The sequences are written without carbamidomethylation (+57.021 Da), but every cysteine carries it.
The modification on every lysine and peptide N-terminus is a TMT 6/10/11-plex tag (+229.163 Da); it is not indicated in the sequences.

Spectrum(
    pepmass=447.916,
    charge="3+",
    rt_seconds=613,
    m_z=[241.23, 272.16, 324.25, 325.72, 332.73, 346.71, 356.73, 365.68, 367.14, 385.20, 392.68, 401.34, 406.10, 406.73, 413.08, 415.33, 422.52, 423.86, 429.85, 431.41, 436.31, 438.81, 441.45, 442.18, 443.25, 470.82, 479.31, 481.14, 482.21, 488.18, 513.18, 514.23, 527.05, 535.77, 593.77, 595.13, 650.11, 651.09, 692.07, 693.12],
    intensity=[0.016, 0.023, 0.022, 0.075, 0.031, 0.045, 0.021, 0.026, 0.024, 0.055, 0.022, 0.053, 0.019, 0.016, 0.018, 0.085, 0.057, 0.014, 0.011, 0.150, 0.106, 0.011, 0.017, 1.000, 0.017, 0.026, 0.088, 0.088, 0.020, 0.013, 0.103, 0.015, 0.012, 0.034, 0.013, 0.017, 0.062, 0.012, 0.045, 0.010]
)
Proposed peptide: HNPNHQLPR
P(correct): 0.99
PTMs: only the fixed ones
Molecular formula: C55[13C]4H93N20[15N]O15
Calculated monoisotopic mass: 1340.7265 Da
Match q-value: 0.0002
From protein: BMP/retinoic acid-inducible neural-specific protein 1 (Brinp1, Q920P3)
Location: 372-380
Order not shown by the fragments: H1-N2, P3-N4, P8-R9
Identified fragments:
mz,ion
272.16,y2
346.71,b4++
385.20,y3
415.33,b5++
431.41,y7++
442.18,precursor-H2O+++
479.31,b6++
481.14,b2
482.21,b2 M+1
513.18,y4
514.23,y4 M+1
535.77,b7++
692.07,b4
693.12,b4 M+1

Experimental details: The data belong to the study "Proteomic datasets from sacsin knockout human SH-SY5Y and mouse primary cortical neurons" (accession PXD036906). Organism(s): Mus musculus. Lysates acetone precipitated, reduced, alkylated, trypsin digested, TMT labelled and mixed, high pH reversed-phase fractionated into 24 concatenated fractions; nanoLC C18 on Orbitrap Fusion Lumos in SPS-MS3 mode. Digestion of the proteins employed trypsin. The peptide ions were fragmented by CID. Fragment masses are of low resolution, good to about 0.5 m/z.